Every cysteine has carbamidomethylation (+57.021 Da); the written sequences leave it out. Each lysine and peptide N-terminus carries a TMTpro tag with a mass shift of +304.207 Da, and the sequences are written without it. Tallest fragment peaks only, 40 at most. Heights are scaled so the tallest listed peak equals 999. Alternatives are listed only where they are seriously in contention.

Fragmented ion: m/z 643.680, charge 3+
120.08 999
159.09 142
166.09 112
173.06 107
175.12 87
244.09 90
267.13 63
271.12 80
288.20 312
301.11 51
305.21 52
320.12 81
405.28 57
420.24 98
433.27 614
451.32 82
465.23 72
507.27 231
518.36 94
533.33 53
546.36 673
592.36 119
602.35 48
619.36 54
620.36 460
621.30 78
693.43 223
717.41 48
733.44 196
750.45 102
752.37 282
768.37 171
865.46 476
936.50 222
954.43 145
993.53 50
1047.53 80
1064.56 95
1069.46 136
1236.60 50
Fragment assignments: 166.09 [y1+ +F] | 267.13 [y2+ +T] | 465.23 [y4+ +PT] | 752.37 [y6+ +MR] | 936.50 [y8+ +AL] | 1236.60 [y11+ +GDQ] | 433.27 [b1+ +Q] | 546.36 [b2+ +I] | 693.43 [b3+ +F] | 750.45 [b4+ +G] | 993.53 [b6+ +DQ] | 405.28 [a1+] | 518.36 [a2+] | 173.06 [internal GD] | 244.09 [internal DQ] | 301.11 [internal GDQ] | 320.12 [internal FGD] | 120.08 [Imm-F] | 305.21 [whole tag]
Assignment: QIFGDQALMRPTTF (99%)
Molecular formula: C81[13C]7H138N20[15N]2O24S
Monoisotopic mass: 1928.0151 Da
Intensity explained: 56%
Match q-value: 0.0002
From protein: Regulator of MON1-CCZ1 complex (RMC1, Q96DM3)
Position in protein: 644-657

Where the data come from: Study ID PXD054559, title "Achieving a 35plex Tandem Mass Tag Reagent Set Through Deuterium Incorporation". The material is from Homo sapiens. Sample details: material: cells. Protease: trypsin. The experiment used HCD for fragmentation.